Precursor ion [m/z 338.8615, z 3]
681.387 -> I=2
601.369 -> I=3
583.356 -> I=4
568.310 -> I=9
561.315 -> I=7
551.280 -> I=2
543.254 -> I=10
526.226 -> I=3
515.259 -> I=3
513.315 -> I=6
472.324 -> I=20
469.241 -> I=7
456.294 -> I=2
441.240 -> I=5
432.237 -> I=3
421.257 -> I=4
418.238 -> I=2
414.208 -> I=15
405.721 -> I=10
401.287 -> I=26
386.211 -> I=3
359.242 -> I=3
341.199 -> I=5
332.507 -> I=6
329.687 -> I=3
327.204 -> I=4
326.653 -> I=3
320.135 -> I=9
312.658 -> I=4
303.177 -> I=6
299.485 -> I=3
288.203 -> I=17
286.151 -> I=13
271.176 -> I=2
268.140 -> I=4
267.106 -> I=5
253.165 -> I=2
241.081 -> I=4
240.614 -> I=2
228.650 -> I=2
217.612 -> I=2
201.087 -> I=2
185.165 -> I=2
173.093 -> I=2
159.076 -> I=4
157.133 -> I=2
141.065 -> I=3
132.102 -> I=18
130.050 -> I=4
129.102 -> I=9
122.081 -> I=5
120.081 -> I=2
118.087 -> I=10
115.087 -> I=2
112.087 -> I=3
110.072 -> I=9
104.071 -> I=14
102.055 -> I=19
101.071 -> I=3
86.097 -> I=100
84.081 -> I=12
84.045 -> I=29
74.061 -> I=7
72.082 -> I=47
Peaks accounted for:
132.102,y1+
288.203,y2+
401.287,y3+
472.324,y4+
601.369,y5+
286.151,b2+
414.208,b3+
543.254,b4+
271.176,y2-NH3+
583.356,y5-H2O+
268.140,b2-H2O+
526.226,b4-NH3+
386.211,a3+
515.259,a4+
173.093,EA-CO internal
201.087,EA internal
84.045,E-H2O immonium
86.097,L/I immonium
101.071,Q immonium
102.055,E immonium
112.087,R-NH3 immonium
Sequences that fit: {"REQEAIRL": "95%"}
Chemical formula: C42H75N15O14 | Calculated monoisotopic mass: 1013.5618 Da | Explained intensity: 54% | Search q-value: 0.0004 | Protein: Muskelin (MKLN1, Q9UL63) | Location: 172-179 | Observed mass: 1013.563 Da

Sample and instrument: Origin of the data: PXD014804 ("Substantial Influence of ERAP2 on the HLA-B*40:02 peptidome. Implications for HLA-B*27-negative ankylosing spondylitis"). Sample from Homo sapiens. Conditions of this sample: strain: HMy2.C1R transfected with HLA-B*40:02; material: B lymphoblastoid cells; extract: HLA class I-bound peptides (W6/32 immunoaffinity, acid elution). Measurement was carried out with no protease digestion. Instrument: Q Exactive; fragmentation: HCD.